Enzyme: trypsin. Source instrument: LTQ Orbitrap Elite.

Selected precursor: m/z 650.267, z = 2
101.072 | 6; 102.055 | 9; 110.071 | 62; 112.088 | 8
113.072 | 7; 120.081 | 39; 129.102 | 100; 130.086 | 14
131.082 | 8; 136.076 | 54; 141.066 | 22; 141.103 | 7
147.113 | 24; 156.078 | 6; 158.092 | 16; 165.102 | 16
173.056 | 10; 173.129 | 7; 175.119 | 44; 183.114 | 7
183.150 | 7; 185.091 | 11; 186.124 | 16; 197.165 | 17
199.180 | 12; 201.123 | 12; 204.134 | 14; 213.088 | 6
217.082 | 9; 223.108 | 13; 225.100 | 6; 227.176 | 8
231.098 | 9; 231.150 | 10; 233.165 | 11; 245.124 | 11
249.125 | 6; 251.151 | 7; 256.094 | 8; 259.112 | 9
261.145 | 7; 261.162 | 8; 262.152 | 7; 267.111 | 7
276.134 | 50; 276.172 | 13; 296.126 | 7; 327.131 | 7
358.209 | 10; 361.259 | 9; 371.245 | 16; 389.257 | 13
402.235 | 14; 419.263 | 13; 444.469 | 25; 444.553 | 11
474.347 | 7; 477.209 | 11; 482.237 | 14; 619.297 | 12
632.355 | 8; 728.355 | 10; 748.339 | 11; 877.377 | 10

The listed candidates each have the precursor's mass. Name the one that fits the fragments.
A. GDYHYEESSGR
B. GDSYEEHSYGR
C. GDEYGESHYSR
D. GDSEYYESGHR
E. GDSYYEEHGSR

GDSYEEHSYGR, listed as B.

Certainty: 99%
What each peak is: 175.119 y(1); 482.237 y(4); 619.297 y(5); 748.339 y(6); 877.377 y(7); 173.056 b(2); 158.092 y(1)-NH3; 102.055 immonium E; 110.071 immonium H; 112.088 immonium R-NH3; 136.076 immonium Y